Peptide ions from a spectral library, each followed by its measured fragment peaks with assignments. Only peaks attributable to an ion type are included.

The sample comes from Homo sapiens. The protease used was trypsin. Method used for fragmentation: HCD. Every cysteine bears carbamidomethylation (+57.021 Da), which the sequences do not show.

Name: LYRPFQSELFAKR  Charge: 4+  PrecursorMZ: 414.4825
```text
120.0815 / 30 [imm. F]
136.0763 / 28 [imm. Y]
175.1197 / 26 [y1+]
189.0879 / 5 [internal SE-CO]
217.0828 / 11 [internal SE]
217.1342 / 8 [b3++]
249.1609 / 14 [a2+]
261.1642 / 21 [y4++]
286.1884 / 5 [y2-NH3+]
303.2145 / 11 [y2+]
317.7061 / 19 [y5++]
320.1730 / 15 [internal YR]
357.2270 / 5 [y3-NH3+]
373.2257 / 8 [y6-H2O++]
374.2525 / 54 [y3+]
425.7447 / 13 [y7++]
433.2589 / 6 [b3+]
460.2610 / 11 [y11+++]
480.7670 / 6 [y8-H2O++]
481.2639 / 9 [y8-NH3++]
504.2947 / 6 [y4-NH3+]
514.6140 / 25 [y12+++]
521.3216 / 100 [y4+]
564.2964 / 19 [internal YRPF]
611.8337 / 5 [y10++]
634.4059 / 55 [y5+]
677.3802 / 9 [b5+]
763.4530 / 16 [y6+]
850.4815 / 27 [y7+]
1021.5112 / 9 [b8+]
```
Assignment confidence: 99%

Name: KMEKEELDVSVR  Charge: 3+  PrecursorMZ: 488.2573
```text
175.1190 / 25 [y1+]
187.1075 / 14 [internal VS]
230.1491 / 5 [internal EK-CO]
240.1333 / 17 [internal EK-H2O]
258.1439 / 5 [internal EK]
274.1873 / 5 [y2+]
361.2190 / 63 [y3+]
389.1855 / 12 [b3+]
460.2885 / 74 [y4+]
482.5816 / 43 [prec-NH3+++]
482.9159 / 49 [prec-NH3+++ isotope]
493.7270 / 4 [b8-NH3++]
517.2750 / 7 [b4+]
518.2280 / 10 [internal MEKE]
537.7901 / 22 [y9++]
575.3174 / 100 [y5+]
593.3076 / 10 [y10-H2O++]
602.3140 / 5 [y10++]
628.3126 / 4 [b5-H2O+]
659.3289 / 5 [y11-NH3++]
667.8347 / 39 [y11++]
688.3937 / 36 [y6+]
775.3649 / 4 [b6+]
817.4391 / 26 [y7+]
946.4807 / 30 [y8+]
```
Assignment confidence: 99%

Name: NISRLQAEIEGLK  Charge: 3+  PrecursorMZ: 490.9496
```text
101.0718 / 2 [imm. Q]
102.0558 / 4 [imm. E]
129.1028 / 9 [y1-H2O+]
130.0869 / 8 [y1-NH3+]
147.1133 / 16 [y1+]
200.1400 / 56 [a2+]
201.0875 / 2 [internal AE]
228.1351 / 6 [b2+]
260.1976 / 4 [y2+]
300.1552 / 2 [internal IEG]
317.2191 / 13 [y3+]
428.2523 / 2 [y4-H2O+]
446.2625 / 8 [y4+]
485.2847 / 4 [internal SRLQ]
559.3474 / 11 [y5+]
567.3328 / 2 [b5-NH3+]
578.8395 / 5 [y10++]
613.3567 / 2 [y11-H2O++]
613.8465 / 6 [y11-NH3++]
622.3558 / 100 [y11++]
670.3804 / 3 [y6-H2O+]
678.8967 / 9 [y12++]
688.3902 / 6 [y6+]
759.4271 / 11 [y7+]
1000.5731 / 2 [y9+]
```
Assignment confidence: 99%